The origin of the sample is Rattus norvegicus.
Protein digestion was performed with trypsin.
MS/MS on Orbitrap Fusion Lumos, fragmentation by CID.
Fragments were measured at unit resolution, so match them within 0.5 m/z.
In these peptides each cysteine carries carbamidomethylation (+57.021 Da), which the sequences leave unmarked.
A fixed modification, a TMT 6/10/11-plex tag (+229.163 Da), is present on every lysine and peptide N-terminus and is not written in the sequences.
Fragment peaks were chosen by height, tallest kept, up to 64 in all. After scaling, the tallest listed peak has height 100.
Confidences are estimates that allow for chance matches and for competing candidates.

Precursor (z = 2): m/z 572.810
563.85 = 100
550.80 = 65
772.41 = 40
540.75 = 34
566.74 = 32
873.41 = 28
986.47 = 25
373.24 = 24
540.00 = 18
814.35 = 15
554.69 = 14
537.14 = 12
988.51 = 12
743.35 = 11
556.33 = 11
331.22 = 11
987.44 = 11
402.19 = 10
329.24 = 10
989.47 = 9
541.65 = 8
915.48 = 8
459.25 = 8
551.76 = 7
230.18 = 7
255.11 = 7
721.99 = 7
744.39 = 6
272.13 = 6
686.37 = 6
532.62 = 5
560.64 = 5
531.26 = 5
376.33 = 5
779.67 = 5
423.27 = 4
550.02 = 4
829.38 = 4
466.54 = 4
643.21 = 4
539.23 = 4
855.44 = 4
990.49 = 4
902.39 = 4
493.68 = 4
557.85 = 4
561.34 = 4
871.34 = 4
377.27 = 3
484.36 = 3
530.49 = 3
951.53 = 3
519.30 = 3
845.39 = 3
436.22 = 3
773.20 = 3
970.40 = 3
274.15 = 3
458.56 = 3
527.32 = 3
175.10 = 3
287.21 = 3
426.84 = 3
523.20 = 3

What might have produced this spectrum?
TAGPSETPR [very strong, 99%]

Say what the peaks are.
- 175.10: y1
- 255.11: y2-17
- 272.13: y2
- 331.22: b1
- 373.24: y3
- 402.19: b2
- 459.25: b3
- 556.33: b4
- 563.85: parent-18^2+
- 686.37: y6
- 743.35: y7
- 772.41: b6
- 814.35: y8
- 845.39: a7
- 855.44: b7-18
- 873.41: b7
- 970.40: b8

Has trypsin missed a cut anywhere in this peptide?
None were missed.

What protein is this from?
Transmembrane protein 245 (Tmem245, D3ZXD8), residues 26 to 34; the same sequence is also encoded elsewhere (other genes: 1).

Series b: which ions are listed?
b1, b2, b3, b4, b6, b7 and b8.